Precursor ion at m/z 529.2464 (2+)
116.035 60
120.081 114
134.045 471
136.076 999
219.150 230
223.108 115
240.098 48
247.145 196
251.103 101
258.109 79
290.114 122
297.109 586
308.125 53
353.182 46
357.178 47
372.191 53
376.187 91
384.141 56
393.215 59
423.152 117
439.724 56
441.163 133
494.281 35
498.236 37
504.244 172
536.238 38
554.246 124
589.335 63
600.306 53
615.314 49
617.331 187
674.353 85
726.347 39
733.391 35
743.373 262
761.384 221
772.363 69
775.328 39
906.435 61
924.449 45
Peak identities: 136.076 = immonium Y, 297.109 = y2, 134.045 = y1, 743.373 = b7-H2O, 219.150 = a2, 761.384 = b7, 247.145 = b2, 617.331 = b5, 504.244 = b4, 441.163 = y4, 554.246 = y5, 290.114 = internal GSY-H2O, 423.152 = y4-H2O, 223.108 = internal SY-CO, 120.081 = immonium F, 251.103 = internal SY, 376.187 = b3, 674.353 = b6, 258.109 = internal EQ, 589.335 = a5, 906.435 = b8-H2O, 116.035 = y1-H2O, 384.141 = y3, 308.125 = internal GSY, 600.306 = b5-NH3, 240.098 = internal EQ-H2O, 357.178 = internal VEQ, 924.449 = b8, 536.238 = y5-H2O, 733.391 = a7
ID: FVEQLGSYD 99%
Modified residues: none; Molecular formula: C48H68N10O17; Precursor mass error: +1.8 ppm; Matched intensity: 91%; Backbone bonds with an ion: 7 of 8; Organism: Homo sapiens

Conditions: The sample is from Homo sapiens. Precursors were fragmented using HCD.